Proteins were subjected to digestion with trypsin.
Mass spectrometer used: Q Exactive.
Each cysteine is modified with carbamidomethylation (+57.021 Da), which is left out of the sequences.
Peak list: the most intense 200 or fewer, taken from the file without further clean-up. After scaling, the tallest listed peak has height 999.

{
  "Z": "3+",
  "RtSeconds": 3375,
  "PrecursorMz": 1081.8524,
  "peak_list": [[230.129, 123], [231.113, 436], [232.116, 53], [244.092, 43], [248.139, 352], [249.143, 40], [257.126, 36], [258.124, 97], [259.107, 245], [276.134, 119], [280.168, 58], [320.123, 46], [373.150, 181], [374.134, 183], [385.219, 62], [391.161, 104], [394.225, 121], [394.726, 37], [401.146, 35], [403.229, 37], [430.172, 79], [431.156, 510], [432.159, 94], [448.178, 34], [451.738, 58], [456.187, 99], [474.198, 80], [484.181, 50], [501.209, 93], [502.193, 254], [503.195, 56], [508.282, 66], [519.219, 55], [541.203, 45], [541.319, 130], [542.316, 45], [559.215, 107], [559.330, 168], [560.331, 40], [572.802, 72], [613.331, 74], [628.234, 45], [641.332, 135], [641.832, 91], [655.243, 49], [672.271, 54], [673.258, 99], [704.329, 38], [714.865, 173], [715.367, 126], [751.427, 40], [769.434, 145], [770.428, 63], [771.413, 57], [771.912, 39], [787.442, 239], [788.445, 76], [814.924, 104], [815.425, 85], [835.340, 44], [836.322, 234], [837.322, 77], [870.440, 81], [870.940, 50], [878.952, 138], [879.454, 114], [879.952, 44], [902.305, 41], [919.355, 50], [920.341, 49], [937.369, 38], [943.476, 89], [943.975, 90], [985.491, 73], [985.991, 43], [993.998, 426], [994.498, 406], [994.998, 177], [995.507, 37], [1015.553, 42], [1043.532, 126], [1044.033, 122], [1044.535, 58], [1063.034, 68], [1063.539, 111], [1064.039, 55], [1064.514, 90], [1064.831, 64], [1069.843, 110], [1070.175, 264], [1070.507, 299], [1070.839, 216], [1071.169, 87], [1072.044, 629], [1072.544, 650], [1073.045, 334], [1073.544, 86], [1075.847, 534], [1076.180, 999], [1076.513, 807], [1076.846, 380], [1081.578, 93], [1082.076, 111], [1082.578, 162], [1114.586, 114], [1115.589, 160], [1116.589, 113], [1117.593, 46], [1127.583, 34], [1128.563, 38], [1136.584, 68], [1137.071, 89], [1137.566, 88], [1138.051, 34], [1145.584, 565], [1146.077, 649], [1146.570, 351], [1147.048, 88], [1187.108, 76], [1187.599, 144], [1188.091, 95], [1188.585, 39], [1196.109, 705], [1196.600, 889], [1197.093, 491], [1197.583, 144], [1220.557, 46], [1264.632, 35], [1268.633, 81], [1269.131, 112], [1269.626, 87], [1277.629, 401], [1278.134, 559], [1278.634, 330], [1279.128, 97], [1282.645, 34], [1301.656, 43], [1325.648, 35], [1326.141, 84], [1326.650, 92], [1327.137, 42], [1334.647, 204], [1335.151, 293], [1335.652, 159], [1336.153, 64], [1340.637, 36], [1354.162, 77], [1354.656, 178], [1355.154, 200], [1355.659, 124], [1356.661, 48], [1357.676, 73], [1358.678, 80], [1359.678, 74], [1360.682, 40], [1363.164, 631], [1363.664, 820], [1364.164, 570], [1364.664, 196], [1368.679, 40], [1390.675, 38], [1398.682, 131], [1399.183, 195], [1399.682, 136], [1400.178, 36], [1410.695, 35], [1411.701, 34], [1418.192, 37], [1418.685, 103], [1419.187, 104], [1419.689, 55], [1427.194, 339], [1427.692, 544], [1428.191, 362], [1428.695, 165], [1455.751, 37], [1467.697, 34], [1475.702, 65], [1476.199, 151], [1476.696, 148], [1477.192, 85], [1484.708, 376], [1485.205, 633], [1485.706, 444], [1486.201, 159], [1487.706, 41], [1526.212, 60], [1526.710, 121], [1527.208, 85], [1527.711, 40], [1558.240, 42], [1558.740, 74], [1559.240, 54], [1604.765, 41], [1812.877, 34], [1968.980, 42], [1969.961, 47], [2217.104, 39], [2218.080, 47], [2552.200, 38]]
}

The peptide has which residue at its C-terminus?
Arginine (R)

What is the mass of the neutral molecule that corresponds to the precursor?
Subtract 1.00728 from the m/z and multiply the result by 3: 3242.535 Da.

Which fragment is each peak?
y3 = 403.229, y4 = 559.330, y4^2 = 280.168, y6 = 787.442, y6^2 = 394.225, y7^2 = 451.738, y8 = 1015.553, y8^2 = 508.282, y9^2 = 572.802, y10^2 = 641.332, y11^2 = 714.865, y12^2 = 771.413, y13^2 = 814.924, y14^2 = 878.952, y15^2 = 943.476, y16^2 = 993.998, y17^2 = 1043.532, y18^2 = 1072.044, y19^2 = 1145.584, y20^2 = 1196.109, y21^2 = 1277.629, y22^2 = 1334.647, y23^2 = 1363.164, y24^2 = 1398.682, y25^2 = 1427.194, y26^2 = 1484.708, y27^2 = 1558.240, b2 = 276.134, b3 = 391.161, b4 = 448.178, b5 = 519.219, y3-18 = 385.219, y4-18 = 541.319, y6-18 = 769.434, y10-17 = 1264.632, y14-17^2 = 870.440, y16-18 = 1968.980, y16-17^2 = 985.491, y18-18^2 = 1063.034, y18-17^2 = 1063.539, y19-17^2 = 1137.071, y20-17^2 = 1187.599, y21-18^2 = 1268.633, y22-18^2 = 1325.648, y22-17^2 = 1326.141, y23-18^2 = 1354.162, y23-17^2 = 1354.656, y25-18^2 = 1418.192, y25-17^2 = 1418.685, y26-18^2 = 1475.702, y26-17^2 = 1476.199, b2-18 = 258.124, b2-17 = 259.107, b3-18 = 373.150, b3-17 = 374.134, b4-18 = 430.172, b4-17 = 431.156, b5-18 = 501.209, b5-17 = 502.193, b6-17 = 559.215, b7-18 = 672.271, b7-17 = 673.258, b8-18 = 835.340, b8-17 = 836.322, b9-17 = 937.369, b27-18^2 = 1526.212, a2 = 248.139, parent-18^3 = 1075.847, internal DGA = 244.092, internal FDG = 320.123, a2 13C = 249.143, y6^2 13C = 394.726, b4-17 13C = 432.159, b5-17 13C = 503.195, y4 13C = 560.331, y10^2 13C = 641.832, y11^2 13C = 715.367, y12^2 13C = 771.912, y6 13C = 788.445, y13^2 13C = 815.425, b8-17 13C = 837.322, y14-17^2 13C = 870.940, y14^2 13C = 879.454, y14^2 13C2 = 879.952, y15^2 13C = 943.975, y16-17^2 13C = 985.991, y16^2 13C = 994.498, y16^2 13C2 = 994.998, y16^2 13C3 = 995.507, y17^2 13C = 1044.033, y17^2 13C2 = 1044.535, y18-17^2 13C = 1064.039, y18^2 13C = 1072.544, y18^2 13C2 = 1073.045, y18^2 13C3 = 1073.544, parent-18^3 13C = 1076.180, parent-18^3 13C2 = 1076.513, parent-18^3 13C3 = 1076.846, y19-17^2 13C = 1137.566, y19^2 13C = 1146.077, y19^2 13C2 = 1146.570, y20-17^2 13C = 1188.091, y20-17^2 13C2 = 1188.585, y20^2 13C = 1196.600, y20^2 13C2 = 1197.093, y21-18^2 13C = 1269.131, y21-18^2 13C2 = 1269.626, y21^2 13C = 1278.134, y21^2 13C2 = 1278.634, y21^2 13C3 = 1279.128, y22-17^2 13C = 1326.650, y22^2 13C = 1335.151, y22^2 13C2 = 1335.652, y22^2 13C3 = 1336.153, y23-17^2 13C = 1355.154, y23-17^2 13C2 = 1355.659, y23^2 13C = 1363.664, y23^2 13C2 = 1364.164, y23^2 13C3 = 1364.664, y24^2 13C = 1399.183, y24^2 13C2 = 1399.682, y24^2 13C3 = 1400.178, y25-17^2 13C = 1419.187, y25-17^2 13C2 = 1419.689, y25^2 13C = 1427.692, y25^2 13C2 = 1428.191, y25^2 13C3 = 1428.695, y26-17^2 13C = 1476.696, y26-17^2 13C2 = 1477.192, y26^2 13C = 1485.205, y26^2 13C2 = 1485.706, y26^2 13C3 = 1486.201, b27-18^2 13C = 1526.710, b27-18^2 13C2 = 1527.208, b27-18^2 13C3 = 1527.711, y27^2 13C = 1558.740, y27^2 13C2 = 1559.240

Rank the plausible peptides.
QFDGAGNYTFGVTEQSIFHEIDIDRIDR, almost certain

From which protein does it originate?
Large ribosomal subunit protein uL5 (rplE, Q0RRQ9), residues 135 to 162.

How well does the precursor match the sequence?
Calculated m/z 1081.8496 implies an error of +2.6 ppm.

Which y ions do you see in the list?
y3, y4, y6, y7, y8, y9, y10, y11, y12, y13, y14, y15, y16, y17, y18, y19, y20, y21, y22, y23, y24, y25, y26 and y27.

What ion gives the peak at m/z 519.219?
The peak at m/z 519.219 comes from b5, that is, the first 5 residues (QFDGA), charge 1+.